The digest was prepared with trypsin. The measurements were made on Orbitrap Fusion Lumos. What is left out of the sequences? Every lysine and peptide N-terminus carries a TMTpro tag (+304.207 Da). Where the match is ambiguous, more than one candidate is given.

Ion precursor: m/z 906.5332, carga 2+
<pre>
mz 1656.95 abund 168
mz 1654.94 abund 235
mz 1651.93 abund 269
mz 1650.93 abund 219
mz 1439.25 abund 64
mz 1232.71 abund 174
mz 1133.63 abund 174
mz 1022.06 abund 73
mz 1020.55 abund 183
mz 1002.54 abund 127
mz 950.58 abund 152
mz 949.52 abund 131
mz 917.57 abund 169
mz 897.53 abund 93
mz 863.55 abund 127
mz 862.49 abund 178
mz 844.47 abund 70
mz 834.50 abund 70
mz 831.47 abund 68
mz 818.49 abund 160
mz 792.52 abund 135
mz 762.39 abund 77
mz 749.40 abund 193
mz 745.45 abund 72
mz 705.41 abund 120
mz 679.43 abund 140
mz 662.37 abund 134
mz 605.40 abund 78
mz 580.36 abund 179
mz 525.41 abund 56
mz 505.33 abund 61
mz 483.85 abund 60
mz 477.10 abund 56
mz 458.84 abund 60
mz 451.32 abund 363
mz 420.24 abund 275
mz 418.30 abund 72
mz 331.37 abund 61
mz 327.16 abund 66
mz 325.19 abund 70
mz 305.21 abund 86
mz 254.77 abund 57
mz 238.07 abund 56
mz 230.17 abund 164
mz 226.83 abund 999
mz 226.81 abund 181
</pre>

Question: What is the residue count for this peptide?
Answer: Length: 11 residues.

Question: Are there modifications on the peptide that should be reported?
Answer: No, none.

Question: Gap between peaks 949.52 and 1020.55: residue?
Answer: A difference of 71.03 is observed; it matches alanine (A), residue mass 71.04.

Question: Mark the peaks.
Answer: whole tag at 305.21, b1 at 420.24, y1 at 451.32, a2 at 505.33, y2 at 580.36, b3 at 662.37, y3 at 679.43, b4 at 749.40, y4 at 792.52, b5-H2O at 844.47, b5 at 862.49, y5 at 863.55, p-H2O++ at 897.53, b6 at 949.52, y6 at 950.58, b7-H2O at 1002.54, b7 at 1020.55, b8 at 1133.63, b9 at 1232.71

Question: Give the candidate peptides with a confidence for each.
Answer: DIESLSALVEK (almost certain, 99%)

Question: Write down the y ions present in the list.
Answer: y1, y2, y3, y4, y5 and y6.

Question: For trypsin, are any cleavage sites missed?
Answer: No missed cleavages.